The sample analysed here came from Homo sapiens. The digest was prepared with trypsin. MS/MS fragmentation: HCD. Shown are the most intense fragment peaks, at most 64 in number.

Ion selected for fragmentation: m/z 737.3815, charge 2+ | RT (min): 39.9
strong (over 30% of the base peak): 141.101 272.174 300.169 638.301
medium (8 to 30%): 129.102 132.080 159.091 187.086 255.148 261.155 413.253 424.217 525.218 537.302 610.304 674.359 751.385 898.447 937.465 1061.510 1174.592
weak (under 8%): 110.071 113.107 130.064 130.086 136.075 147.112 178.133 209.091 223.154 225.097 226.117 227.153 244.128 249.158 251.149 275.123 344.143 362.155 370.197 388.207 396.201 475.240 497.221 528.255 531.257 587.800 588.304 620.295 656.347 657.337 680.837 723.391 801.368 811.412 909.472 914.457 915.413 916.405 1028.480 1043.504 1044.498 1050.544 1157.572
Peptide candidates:
#1 LWIYSHHIYNK (prob. 99%)
PTMs: none; Molecular formula: C72H100N18O16; From protein: RWD domain-containing protein 2B (RWDD2B, P57060); Residues: 190-200; Protein's organism: Homo sapiens; Order not shown by the fragments: none
Marked peaks:
147.112: y1
261.155: y2
424.217: y3
537.302: y4
674.359: y5
811.412: y6
898.447: y7
1061.510: y8
531.257: y8++
1174.592: y9
587.800: y9++
680.837: y10++
300.169: b2
413.253: b3
937.465: b7
1050.544: b8
129.102: y1-H2O
130.086: y1-NH3
244.128: y2-NH3
657.337: y5-NH3
1043.504: y8-H2O
1157.572: y9-NH3
272.174: a2
909.472: a7
223.154: int HI-CO
225.097: int SH
251.149: int HI
275.123: int HH
344.143: int SHH-H2O
362.155: int SHH
388.207: int HHI
475.240: int SHHI
525.218: int YSHH
528.255: int HIYN
110.071: imm(H)
136.075: imm(Y)
159.091: imm(W)
588.304: y9++ isotope
1044.498: y8-H2O isotope